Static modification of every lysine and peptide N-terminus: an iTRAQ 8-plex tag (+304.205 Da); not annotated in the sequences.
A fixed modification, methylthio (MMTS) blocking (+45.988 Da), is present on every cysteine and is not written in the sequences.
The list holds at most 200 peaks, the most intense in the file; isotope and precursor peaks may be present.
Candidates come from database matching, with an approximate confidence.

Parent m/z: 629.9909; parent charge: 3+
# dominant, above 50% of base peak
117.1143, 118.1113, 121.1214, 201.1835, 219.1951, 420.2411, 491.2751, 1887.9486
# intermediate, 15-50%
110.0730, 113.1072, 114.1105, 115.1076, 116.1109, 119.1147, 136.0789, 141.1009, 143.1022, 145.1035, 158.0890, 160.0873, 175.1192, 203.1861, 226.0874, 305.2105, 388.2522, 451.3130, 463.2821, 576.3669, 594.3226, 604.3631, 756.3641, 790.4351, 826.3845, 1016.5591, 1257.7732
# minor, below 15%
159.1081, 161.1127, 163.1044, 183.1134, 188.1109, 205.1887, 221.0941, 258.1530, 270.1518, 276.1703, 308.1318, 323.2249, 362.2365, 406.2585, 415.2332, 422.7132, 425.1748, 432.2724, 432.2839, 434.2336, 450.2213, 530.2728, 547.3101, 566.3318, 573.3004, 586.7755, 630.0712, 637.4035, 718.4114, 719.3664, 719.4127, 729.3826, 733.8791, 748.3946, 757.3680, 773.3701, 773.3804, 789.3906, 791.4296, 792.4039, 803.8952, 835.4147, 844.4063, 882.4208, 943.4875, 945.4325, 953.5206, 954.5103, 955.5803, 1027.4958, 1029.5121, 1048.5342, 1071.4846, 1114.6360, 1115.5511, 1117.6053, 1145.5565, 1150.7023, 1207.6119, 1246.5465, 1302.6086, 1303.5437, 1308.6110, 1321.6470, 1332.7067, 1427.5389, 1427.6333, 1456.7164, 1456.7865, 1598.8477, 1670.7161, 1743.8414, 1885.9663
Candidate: TMGYSVTAPEDTRR
Reliability: probable, 90%
Share of listed intensity explained: 38% | Bond coverage: 8 of 13 | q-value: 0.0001 | Source protein: Phosphomannomutase 2 (PMM2, O15305) | Protein positions: 226-239 | Observed mass: 1886.951 Da | Residues whose order the peaks leave open: M2-G3, Y4-S5, P9-D11, T12-R13
Interpreted peaks:
mz,ion
1887.9486,parent
118.1113,reporter ion
121.1214,reporter ion
117.1143,reporter ion
115.1076,reporter ion
116.1109,reporter ion
113.1072,reporter ion
114.1105,reporter ion
119.1147,reporter ion
175.1192,y1
594.3226,b3
305.2105,whole tag
158.0890,y1-NH3
756.3641,y6-NH3
432.2724,y3
406.2585,b1
844.4063,b5
422.7132,y7(2+)
415.2332,y3-NH3
566.3318,a3
773.3804,y6
530.2728,y4-NH3
757.3680,y6-NH3 M+1
943.4875,b6
1027.4958,y9-NH3
1115.5511,b8
1456.7164,b11

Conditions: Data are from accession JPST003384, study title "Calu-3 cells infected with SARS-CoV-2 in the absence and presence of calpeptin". The sample was prepared from Homo sapiens. Conditions of this sample: strain: Calu-3; material: cells. The sample was digested using trypsin. The instrument in this experiment was TripleTOF 5600.